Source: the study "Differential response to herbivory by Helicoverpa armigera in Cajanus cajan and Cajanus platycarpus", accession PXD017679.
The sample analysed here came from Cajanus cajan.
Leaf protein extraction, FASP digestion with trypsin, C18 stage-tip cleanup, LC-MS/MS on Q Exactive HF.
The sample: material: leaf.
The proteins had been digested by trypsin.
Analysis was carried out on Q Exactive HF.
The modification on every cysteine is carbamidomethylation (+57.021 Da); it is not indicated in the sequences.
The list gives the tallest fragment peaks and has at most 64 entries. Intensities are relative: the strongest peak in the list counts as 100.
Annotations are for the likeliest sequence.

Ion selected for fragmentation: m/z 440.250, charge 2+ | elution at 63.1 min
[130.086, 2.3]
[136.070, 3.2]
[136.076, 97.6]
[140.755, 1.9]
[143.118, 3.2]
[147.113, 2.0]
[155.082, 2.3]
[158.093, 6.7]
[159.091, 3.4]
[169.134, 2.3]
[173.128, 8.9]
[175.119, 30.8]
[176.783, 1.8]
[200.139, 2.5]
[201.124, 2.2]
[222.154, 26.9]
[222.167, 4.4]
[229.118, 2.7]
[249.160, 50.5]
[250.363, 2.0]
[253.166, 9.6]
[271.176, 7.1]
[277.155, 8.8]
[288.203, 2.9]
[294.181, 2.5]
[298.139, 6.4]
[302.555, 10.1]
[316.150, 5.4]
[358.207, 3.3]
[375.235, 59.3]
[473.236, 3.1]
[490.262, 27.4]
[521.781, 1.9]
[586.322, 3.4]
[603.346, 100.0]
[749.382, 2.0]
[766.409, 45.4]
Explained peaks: 175.119 = y1, 288.203 = y2, 375.235 = y3, 490.262 = y4, 603.346 = y5, 766.409 = y6, 277.155 = b2, 158.093 = y1-NH3, 271.176 = y2-NH3, 358.207 = y3-NH3, 473.236 = y4-NH3, 586.322 = y5-NH3, 749.382 = y6-NH3, 249.160 = a2, 173.128 = internal SL-CO, 201.124 = internal SL, 229.118 = internal LD, 298.139 = internal LDS-H2O, 316.150 = internal LDS, 136.076 = immonium Y
Putative peptide: LYLDSLR (confident)
Calculated mass: 878.4862 Da
Backbone bonds with an ion: 6 of 6
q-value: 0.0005
Neutral mass: 878.485 Da
Stretches of unproven order: none